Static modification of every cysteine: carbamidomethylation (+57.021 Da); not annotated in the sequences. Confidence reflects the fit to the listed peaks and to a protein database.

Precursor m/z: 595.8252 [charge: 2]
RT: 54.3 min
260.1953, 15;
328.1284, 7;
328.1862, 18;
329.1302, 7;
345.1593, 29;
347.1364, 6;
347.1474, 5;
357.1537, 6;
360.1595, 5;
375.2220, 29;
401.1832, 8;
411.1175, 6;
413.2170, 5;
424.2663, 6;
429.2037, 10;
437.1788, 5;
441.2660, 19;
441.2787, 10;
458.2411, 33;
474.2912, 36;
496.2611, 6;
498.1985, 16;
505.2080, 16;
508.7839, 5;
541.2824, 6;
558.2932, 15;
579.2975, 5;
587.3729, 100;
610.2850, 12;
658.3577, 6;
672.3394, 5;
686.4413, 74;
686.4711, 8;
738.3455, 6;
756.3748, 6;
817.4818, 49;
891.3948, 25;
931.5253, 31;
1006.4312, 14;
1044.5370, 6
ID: ASTNMVIVDIK
Conf.: 50%
Other possibilities: ASTNMVLVDIK - 50%
Precursor neutral mass: 1189.636 Da
Ion assignments (first sequence): y2 260.1953 | int IVD 328.1862 | int NMV 345.1593 | int TNM 347.1364 | y3 375.2220 | int IVDI 441.2660 | int NMVI 458.2411 | y4 474.2912 | b5 505.2080 | y5 587.3729 | y6 686.4413 | y7 817.4818 | y8 931.5253 | b10 1044.5370

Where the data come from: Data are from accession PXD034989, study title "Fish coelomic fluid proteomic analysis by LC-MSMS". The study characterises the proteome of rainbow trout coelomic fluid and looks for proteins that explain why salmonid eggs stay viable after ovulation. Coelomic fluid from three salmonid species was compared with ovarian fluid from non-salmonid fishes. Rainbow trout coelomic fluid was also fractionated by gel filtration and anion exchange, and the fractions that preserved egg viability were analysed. The protease used was trypsin. MS instrument: timsTOF Pro.